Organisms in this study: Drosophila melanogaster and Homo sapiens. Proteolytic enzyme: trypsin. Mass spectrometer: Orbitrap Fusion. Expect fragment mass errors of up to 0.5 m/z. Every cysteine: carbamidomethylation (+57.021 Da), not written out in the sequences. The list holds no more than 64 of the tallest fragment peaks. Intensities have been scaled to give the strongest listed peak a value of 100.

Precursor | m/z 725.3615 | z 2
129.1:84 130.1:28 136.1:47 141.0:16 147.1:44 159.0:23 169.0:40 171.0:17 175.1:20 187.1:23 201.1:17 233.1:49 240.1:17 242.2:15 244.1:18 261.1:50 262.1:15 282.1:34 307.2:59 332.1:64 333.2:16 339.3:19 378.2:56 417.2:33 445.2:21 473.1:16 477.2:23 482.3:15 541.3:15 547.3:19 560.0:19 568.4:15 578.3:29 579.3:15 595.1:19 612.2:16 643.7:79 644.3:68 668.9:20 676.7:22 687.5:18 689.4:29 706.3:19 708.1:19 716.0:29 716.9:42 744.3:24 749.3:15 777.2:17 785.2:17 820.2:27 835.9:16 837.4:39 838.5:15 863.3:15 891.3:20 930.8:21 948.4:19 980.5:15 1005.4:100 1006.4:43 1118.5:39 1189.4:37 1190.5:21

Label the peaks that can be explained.
147.1	y1
307.2	y2
378.2	y3
477.2	y4
578.3	y5
706.3	y6
820.2	y7
948.4	y8
1005.4	y9
1118.5	y10
560.0	y10²⁺
1189.4	y11
643.7	y12²⁺
261.1	b2
332.1	b3
445.2	b4
744.3	b7
129.1	y1-H2O
612.2	b6-H2O
233.1	a2
417.2	a4
1006.4	y9 M+1
1190.5	y11 M+1

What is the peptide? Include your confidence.
1) YPALGQNQTVACK (0.99)

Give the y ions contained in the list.
y1, y2, y3, y4, y5, y6, y7, y8, y9, y10, y11 and y12.

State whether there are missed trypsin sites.
None were missed.

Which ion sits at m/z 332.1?
The peak at m/z 332.1 comes from b3, that is, the first 3 residues (YPA), charge 1+.